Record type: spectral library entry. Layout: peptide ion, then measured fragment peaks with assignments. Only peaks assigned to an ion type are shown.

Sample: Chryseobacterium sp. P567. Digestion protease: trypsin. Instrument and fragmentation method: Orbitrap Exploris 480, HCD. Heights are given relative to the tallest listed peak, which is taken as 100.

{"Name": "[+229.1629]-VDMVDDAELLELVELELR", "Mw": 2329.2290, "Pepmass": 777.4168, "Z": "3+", "peak_list": [[175.119,15,"y1"],[231.061,10,"internal DD"],[243.134,16,"internal EL"],[271.176,9,"y2-NH3"],[288.203,22,"y2"],[417.246,11,"y3"],[530.329,16,"y4"],[575.306,30,"b3"],[659.372,22,"y5"],[674.376,27,"b4"],[758.440,30,"y6"],[871.521,46,"y7"],[904.427,59,"b6"],[975.461,32,"b7"],[1000.568,36,"y8"],[1104.504,100,"b8"],[1113.646,25,"y9"],[1217.587,18,"b9"]]}
ID confidence: firm, 99%

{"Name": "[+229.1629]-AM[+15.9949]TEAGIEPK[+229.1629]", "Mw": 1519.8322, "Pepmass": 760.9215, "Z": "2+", "peak_list": [[230.170,14,"cleaved tag"],[273.212,4,"a1"],[301.207,6,"b1"],[376.275,3,"y1"],[384.244,2,"b2-CH4SO"],[448.242,2,"b2"],[473.328,31,"y2"],[485.292,1,"b3-CH4SO"],[584.360,3,"y3-H2O"],[602.371,5,"y3"],[614.334,5,"b4-CH4SO"],[678.332,2,"b4"],[685.371,3,"b5-CH4SO"],[728.924,100,"parent-CH4SO(2+)"],[742.391,4,"b6-CH4SO"],[749.370,1,"b5"],[751.922,2,"parent-H2O(2+)"],[772.475,5,"y5"],[806.390,3,"b6"],[843.511,5,"y6"],[855.475,5,"b7-CH4SO"],[919.473,3,"b7"],[972.555,5,"y7"],[984.518,13,"b8-CH4SO"],[1048.516,5,"b8"],[1073.603,3,"y8"],[1081.572,2,"b9-CH4SO"],[1156.638,3,"y9-CH4SO"]]}
ID confidence: firm, 99%

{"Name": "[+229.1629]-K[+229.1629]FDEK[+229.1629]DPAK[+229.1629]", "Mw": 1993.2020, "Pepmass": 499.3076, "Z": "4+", "peak_list": [[230.170,49,"cleaved tag"],[294.218,3,"b1(2+)"],[376.276,100,"y1"],[425.265,17,"b3(2+)"],[447.312,2,"y2"],[484.288,76,"b6(3+)"],[489.788,3,"b4(2+)"],[544.365,41,"y3"],[573.349,9,"y6(2+)"],[704.398,4,"y8(2+)"],[717.422,4,"b6-NH3(2+)"],[725.928,4,"b6(2+)"]]}
ID confidence: firm, 98%

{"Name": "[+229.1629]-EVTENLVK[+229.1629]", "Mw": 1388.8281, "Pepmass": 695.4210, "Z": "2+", "peak_list": [[201.123,2,"internal VT"],[230.170,100,"cleaved tag"],[331.218,25,"a1"],[345.140,4,"internal TEN"],[357.177,2,"internal ENL"],[359.212,93,"b1"],[376.275,96,"y1"],[430.286,18,"a2"],[444.207,2,"internal VTEN"],[458.225,3,"internal TENL"],[458.281,48,"b2"],[475.344,44,"y2"],[531.329,4,"a3"],[541.316,4,"b3-H2O"],[559.328,23,"b3"],[588.427,24,"y3"],[660.375,11,"a4"],[670.362,4,"b4-H2O"],[685.445,6,"y4-NH3"],[686.415,27,"parent-H2O(2+)"],[686.909,32,"parent-NH3(2+)"],[688.370,40,"b4"],[702.470,40,"y4"],[774.419,7,"a5"],[802.412,69,"b5"],[813.504,3,"y5-H2O"],[814.483,2,"y5-NH3"],[831.512,23,"y5"],[887.501,16,"a6"],[897.482,2,"b6-H2O"],[914.552,2,"y6-H2O"],[915.496,69,"b6"],[932.559,60,"y6"],[986.569,6,"a7"],[996.551,2,"b7-H2O"],[997.540,3,"b7-NH3"],[1013.619,2,"y7-H2O"],[1014.565,52,"b7"],[1031.628,37,"y7"]]}
ID confidence: firm, 99%

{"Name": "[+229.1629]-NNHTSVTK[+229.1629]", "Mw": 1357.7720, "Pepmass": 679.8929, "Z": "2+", "peak_list": [[110.071,5,"immonium H"],[230.170,76,"cleaved tag"],[252.110,3,"internal NH"],[316.219,8,"a1"],[344.213,37,"b1"],[376.276,34,"y1"],[430.260,14,"a2"],[442.262,5,"y6-H2O(2+)"],[451.268,2,"y6(2+)"],[458.256,40,"b2"],[459.308,3,"y2-H2O"],[477.323,52,"y2"],[499.286,2,"y7-H2O(2+)"],[508.292,4,"y7(2+)"],[567.319,30,"a3"],[576.392,15,"y3"],[595.315,42,"b3"],[645.415,4,"y4-H2O"],[663.423,61,"y4"],[668.366,9,"a4"],[670.887,55,"parent-H2O(2+)"],[671.380,100,"parent-NH3(2+)"],[696.361,24,"b4"],[746.459,5,"y5-H2O"],[755.398,3,"a5"],[764.470,68,"y5"],[765.383,5,"b5-H2O"],[766.373,3,"b5-NH3"],[783.394,17,"b5"],[854.466,8,"a6"],[864.448,9,"b6-H2O"],[882.462,23,"b6"],[901.528,28,"y6"],[955.510,3,"a7"],[965.498,9,"b7-H2O"],[983.510,13,"b7"],[998.544,6,"y7-NH3"],[1015.571,22,"y7"]]}
ID confidence: firm, 99%